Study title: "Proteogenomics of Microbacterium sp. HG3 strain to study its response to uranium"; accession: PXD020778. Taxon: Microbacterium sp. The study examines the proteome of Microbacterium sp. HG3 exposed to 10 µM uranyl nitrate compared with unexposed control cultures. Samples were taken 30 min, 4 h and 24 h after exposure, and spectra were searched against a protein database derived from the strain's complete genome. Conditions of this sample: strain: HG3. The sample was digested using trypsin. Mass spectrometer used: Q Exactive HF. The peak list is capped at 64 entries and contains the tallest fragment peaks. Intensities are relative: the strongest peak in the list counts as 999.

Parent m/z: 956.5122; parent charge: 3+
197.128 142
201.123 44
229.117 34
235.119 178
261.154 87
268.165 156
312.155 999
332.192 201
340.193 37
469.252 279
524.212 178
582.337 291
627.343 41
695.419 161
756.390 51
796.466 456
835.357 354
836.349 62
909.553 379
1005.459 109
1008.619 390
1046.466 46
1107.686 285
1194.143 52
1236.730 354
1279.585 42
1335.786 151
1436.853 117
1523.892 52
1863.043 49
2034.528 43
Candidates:
#1 GIPVDPHSSDPNKSTVEVVLTILHAGGK | very high
Calculated mass: 2866.5189 Da | Precursor error: -1.4 ppm | Measured neutral mass: 2866.515 Da
Annotated peaks:
  261.154 y3
  332.192 y4
  469.252 y5
  582.337 y6
  695.419 y7
  796.466 y8
  909.553 y9
  1008.619 y10
  1107.686 y11
  1236.730 y12
  1335.786 y13
  1436.853 y14
  1523.892 y15
  1863.043 y18
  268.165 b3
  1005.459 b10
  197.128 PV internal
  201.123 TV internal
  229.117 VE internal
  235.119 PH internal
  312.155 PVD internal
  524.212 PHSSD internal
  627.343 PNKSTV internal